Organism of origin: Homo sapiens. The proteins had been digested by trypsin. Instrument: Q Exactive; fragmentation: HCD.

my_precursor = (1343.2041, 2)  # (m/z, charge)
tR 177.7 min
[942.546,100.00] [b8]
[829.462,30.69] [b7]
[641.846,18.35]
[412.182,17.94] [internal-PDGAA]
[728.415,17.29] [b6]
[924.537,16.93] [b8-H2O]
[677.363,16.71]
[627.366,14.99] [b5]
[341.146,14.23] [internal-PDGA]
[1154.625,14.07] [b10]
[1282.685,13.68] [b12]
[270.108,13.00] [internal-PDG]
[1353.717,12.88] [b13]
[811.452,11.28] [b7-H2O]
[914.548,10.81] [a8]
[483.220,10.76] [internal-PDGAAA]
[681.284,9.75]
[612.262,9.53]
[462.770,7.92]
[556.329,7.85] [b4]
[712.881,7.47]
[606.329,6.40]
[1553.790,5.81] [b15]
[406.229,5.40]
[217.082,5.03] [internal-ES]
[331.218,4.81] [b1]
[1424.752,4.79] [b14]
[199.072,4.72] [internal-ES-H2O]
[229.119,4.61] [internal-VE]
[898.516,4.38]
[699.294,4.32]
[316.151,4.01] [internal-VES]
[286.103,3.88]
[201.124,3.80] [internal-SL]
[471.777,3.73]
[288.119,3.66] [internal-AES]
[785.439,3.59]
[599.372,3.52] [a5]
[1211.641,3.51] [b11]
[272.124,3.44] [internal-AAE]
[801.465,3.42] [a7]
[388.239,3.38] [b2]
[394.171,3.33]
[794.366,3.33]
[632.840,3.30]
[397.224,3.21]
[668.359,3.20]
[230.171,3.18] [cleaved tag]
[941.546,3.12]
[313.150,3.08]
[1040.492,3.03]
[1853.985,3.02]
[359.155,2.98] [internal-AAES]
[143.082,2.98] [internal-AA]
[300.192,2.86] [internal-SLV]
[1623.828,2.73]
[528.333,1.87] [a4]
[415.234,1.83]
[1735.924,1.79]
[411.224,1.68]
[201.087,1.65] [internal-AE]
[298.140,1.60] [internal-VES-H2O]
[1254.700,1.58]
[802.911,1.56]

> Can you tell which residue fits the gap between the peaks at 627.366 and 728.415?
Gap 101.049: threonine (T), residue mass 101.048.

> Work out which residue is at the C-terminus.
Leucine or isoleucine, written L/I.

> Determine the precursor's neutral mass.
First m/z − 1.00728, then × 2: 2684.394 Da.

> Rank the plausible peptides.
[+229.1629]-TGPAATTLPDGAAAESLVESSEVAVI (very strong, 99%)

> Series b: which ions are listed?
b1, b2, b4, b5, b6, b7, b8, b10, b11, b12, b13, b14 and b15.

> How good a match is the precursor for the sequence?
Calculated m/z 1343.2052 implies an error of -0.8 ppm.

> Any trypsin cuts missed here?
Count: 0.